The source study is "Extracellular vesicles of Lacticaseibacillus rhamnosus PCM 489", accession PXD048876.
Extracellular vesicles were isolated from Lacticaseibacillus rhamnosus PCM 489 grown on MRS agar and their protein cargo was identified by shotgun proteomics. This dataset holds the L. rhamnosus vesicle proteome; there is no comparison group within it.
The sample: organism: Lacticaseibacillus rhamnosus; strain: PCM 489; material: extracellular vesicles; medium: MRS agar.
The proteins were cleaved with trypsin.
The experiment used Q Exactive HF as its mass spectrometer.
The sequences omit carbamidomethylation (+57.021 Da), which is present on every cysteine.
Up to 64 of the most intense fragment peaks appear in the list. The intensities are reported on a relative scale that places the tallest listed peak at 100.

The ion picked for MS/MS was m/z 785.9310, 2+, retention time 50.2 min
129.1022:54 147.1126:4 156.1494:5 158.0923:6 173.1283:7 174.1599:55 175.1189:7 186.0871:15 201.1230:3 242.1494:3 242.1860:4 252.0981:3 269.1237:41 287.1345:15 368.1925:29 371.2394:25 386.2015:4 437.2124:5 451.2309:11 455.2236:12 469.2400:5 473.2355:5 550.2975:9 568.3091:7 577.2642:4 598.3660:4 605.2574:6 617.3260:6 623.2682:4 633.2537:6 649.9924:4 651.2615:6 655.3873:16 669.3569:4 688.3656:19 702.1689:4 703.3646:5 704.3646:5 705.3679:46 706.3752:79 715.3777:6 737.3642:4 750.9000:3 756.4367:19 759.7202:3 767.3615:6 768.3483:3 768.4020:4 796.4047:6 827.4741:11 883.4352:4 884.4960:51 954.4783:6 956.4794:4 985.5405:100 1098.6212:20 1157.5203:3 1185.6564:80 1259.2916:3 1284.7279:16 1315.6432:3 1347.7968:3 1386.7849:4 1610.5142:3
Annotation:
175.1189	y1
371.2394	y3
598.3660	y5
655.3873	y6
756.4367	y7
827.4741	y8
884.4960	y9
985.5405	y10
1098.6212	y11
1185.6564	y12
1284.7279	y13
186.0871	b2
287.1345	b3
386.2015	b4
473.2355	b5
269.1237	b3-H2O
368.1925	b4-H2O
455.2236	b5-H2O
568.3091	b6-H2O
669.3569	b7-H2O
158.0923	a2
173.1283	internal-TV-CO
201.1230	internal-TV
Best candidate: NATVSITGATGNIPVR
Confidence: secure, 99%
PTMs: none; Calculated monoisotopic mass: 1569.8475 Da; Error: -0.0 ppm; Matched intensity: 54%; Neutral mass: 1569.847 Da; Order taken from the database: N1-A2, N12-I13, P14-V15